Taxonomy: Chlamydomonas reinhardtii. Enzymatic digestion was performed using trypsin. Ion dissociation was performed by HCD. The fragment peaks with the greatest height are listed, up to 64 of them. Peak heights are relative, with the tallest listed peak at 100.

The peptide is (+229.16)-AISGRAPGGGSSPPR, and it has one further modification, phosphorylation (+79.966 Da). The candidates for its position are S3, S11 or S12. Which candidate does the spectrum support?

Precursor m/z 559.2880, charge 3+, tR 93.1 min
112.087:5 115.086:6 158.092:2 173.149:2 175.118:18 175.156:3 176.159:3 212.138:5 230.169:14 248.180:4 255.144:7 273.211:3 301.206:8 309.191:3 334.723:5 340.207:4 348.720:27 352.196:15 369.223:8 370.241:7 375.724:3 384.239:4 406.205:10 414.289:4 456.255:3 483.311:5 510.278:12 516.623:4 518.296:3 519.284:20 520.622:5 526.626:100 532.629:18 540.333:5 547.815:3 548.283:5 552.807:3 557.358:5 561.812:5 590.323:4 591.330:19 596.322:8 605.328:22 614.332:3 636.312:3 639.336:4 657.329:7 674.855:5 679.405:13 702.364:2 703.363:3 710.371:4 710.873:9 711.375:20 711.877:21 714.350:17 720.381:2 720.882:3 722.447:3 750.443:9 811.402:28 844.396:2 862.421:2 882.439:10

The site turns out to be S3: (+229.16)-AIS(+79.97)GRAPGGGSSPPR. The observation of y8 at 714.350, y9 at 811.402 and y10 at 882.439 is consistent with S3 and inconsistent with S11. Checked against y8 at 714.350, y9 at 811.402 and y10 at 882.439: S3 fits, no fit for S12.

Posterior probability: 99%
Interpreted peaks: {"526.626": "prec-H3PO4³⁺", "811.402": "y9", "348.720": "b5-H3PO4²⁺", "605.328": "b12-H3PO4²⁺", "175.118": "y1", "714.350": "y8", "352.196": "y3-NH3", "230.169": "cleaved tag", "882.439": "y10", "406.205": "y9²⁺", "369.223": "y3", "301.206": "b1", "657.329": "y7", "255.144": "y2-NH3", "548.283": "y12²⁺", "561.812": "b11-H3PO4²⁺", "112.087": "immonium R-NH3", "483.311": "b3-H3PO4", "540.333": "b4-H3PO4", "384.239": "b6-H3PO4²⁺", "639.336": "y14-H3PO4²⁺", "414.289": "b2", "518.296": "b10-H3PO4²⁺", "273.211": "a1", "456.255": "y4", "158.092": "y1-NH3"}